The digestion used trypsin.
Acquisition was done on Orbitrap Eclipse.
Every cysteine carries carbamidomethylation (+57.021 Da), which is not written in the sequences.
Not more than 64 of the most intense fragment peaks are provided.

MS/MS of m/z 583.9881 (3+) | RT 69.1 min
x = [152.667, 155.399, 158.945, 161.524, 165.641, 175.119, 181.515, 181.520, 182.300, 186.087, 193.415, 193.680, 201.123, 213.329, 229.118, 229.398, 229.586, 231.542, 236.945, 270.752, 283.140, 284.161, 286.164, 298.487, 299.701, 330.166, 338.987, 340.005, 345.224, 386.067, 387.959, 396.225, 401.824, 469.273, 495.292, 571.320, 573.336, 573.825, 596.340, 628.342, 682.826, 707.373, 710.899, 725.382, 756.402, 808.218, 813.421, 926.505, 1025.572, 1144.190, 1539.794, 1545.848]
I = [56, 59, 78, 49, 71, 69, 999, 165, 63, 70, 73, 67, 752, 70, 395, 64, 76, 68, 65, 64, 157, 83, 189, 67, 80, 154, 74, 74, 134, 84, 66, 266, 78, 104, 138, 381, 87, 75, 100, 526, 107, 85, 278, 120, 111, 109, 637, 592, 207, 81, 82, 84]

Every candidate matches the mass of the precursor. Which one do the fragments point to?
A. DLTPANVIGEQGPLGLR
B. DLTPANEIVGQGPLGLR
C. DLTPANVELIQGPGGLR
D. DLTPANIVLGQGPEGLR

DLTPANIVLGQGPEGLR, candidate D. Count of matched b and y ions: 6 for A, 5 for B, 5 for C and 13 for D.

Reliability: near certain, 99%
Ion assignments:
| m/z | ion |
|---|---|
| 175.119 | y1 |
| 186.087 | internal AN |
| 201.123 | a2 |
| 229.118 | b2 |
| 283.140 | internal PAN |
| 286.164 | y5²⁺ |
| 330.166 | b3 |
| 345.224 | y3 |
| 396.225 | internal PANI |
| 495.292 | internal PANIV |
| 571.320 | y5 |
| 628.342 | y6 |
| 707.373 | b7-H2O |
| 710.899 | y14²⁺ |
| 725.382 | b7 |
| 756.402 | y7 |
| 813.421 | y8 |
| 926.505 | y9 |
| 1025.572 | y10 |